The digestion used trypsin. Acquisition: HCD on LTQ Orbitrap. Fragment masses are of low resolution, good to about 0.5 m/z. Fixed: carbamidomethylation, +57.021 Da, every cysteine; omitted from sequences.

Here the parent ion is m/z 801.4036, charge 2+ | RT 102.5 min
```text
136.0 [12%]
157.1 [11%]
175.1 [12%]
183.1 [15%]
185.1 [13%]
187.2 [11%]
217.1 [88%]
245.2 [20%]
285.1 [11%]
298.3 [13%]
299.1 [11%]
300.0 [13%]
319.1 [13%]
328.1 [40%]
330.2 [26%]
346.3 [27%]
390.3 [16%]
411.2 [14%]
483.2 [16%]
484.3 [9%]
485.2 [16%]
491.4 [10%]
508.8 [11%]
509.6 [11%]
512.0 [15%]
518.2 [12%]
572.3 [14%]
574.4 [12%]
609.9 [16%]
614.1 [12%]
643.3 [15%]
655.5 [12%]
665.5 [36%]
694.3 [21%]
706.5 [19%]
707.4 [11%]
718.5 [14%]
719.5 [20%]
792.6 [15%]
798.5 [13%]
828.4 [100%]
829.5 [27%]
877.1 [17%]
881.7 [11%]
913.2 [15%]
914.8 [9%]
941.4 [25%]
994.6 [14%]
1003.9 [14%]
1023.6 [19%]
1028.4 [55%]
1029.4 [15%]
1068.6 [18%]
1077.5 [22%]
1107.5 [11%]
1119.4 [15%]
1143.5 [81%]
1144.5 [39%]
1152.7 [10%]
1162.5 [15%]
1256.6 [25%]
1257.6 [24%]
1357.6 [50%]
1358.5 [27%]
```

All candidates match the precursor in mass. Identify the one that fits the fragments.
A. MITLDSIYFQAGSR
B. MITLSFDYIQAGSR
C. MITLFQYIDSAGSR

A fits best. Matched fragment ions of the b and y series: 15 for A, 10 for B and 9 for C.

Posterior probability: 99%
Peak annotations:
m/z 175.1: y1 +R
m/z 319.1: y3 +GS
m/z 390.3: y4 +A
m/z 518.2: y5 +Q
m/z 665.5: y6 +F
m/z 828.4: y7 +Y
m/z 941.4: y8 +I
m/z 1028.4: y9 +S
m/z 1143.5: y10 +D
m/z 572.3: y10 2+
m/z 1256.6: y11 +L
m/z 1357.6: y12 +T
m/z 245.2: b2 +MI
m/z 346.3: b3 +T
m/z 574.4: b5 +LD
m/z 157.1: y1-H2O
m/z 328.1: b3-H2O
m/z 643.3: b6-H2O
m/z 217.1: a2
m/z 792.6: p-H2O 2+
m/z 136.0: imm. Y
m/z 829.5: y7 M+1
m/z 1029.4: y9 M+1
m/z 1144.5: y10 M+1
m/z 1257.6: y11 M+1
m/z 1358.5: y12 M+1